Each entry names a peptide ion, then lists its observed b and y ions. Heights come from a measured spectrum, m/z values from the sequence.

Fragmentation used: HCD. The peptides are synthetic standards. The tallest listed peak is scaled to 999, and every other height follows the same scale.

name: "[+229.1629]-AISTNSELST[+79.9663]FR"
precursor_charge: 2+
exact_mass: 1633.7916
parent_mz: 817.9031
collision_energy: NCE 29
mz: [175.119,301.207,322.187,414.291,501.323,602.371,703.317,716.414,803.446,932.489,1045.573,1132.605,1334.599]
RelativeIntensity: [330,320,999,250,110,50,30,100,70,300,240,90,30]
label: ["y1","b1","y2","b2","b3","b4","y5","b5","b6","b7","b8","b9","y11"]

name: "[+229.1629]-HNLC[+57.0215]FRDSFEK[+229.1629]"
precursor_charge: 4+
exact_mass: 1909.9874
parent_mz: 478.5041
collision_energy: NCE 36
mz: [184.118,241.140,297.682,367.229,376.276,377.697,391.533,420.543,481.272,505.318,505.777,579.311,586.795,594.356,630.311,652.387,659.327,703.845,715.869,739.419,754.387,768.367,772.890,854.446]
RelativeIntensity: [230,609,160,809,899,30,40,50,619,589,50,509,190,150,270,90,999,70,240,110,40,20,70,90]
label: ["b1^2+","b2^2+","b3^2+","b1","y1","b4^2+","b7^3+","b8^3+","b2","y2","y6^2+","y7^2+","b7^2+","b3","b8^2+","y3","y8^2+","b9^2+","y9^2+","y4","b4","b10^2+","y10^2+","y5"]

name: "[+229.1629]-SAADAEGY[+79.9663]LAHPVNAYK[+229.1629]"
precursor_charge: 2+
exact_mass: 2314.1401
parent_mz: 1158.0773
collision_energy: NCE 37
mz: [317.202,376.276,388.239,459.276,539.339,574.303,610.376,645.341,698.311,724.419,774.383,823.488,831.405,920.540,1057.599,1074.434,1128.636,1187.518,1258.555,1395.614]
RelativeIntensity: [200,370,210,160,200,719,220,180,50,270,280,90,190,999,130,180,80,130,190,130]
label: ["b1","y1","b2","b3","y2","b4","y3","b5","b11^2+","y4","b6","y5","b7","y6","y7","b8","y8","b9","b10","b11"]

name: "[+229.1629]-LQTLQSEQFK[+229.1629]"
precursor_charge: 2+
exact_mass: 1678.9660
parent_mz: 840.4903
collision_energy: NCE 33
mz: [343.254,376.276,471.313,523.344,572.361,651.403,685.445,780.445,813.503,867.477,900.535,995.536,1029.578,1108.620,1157.636,1209.668,1304.705,1337.726]
RelativeIntensity: [999,809,829,539,679,480,529,240,549,599,160,370,240,250,200,250,80,200]
label: ["b1","y1","b2","y2","b3","y3","b4","y4","b5","y5","b6","y6","b7","y7","b8","y8","b9","y9"]

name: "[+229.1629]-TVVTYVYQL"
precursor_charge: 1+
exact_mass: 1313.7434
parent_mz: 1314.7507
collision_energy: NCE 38
mz: [331.218,430.286,529.355,630.402,793.466,892.534,1055.597]
RelativeIntensity: [749,999,999,939,579,330,60]
label: ["b1","b2","b3","b4","b5","b6","b7"]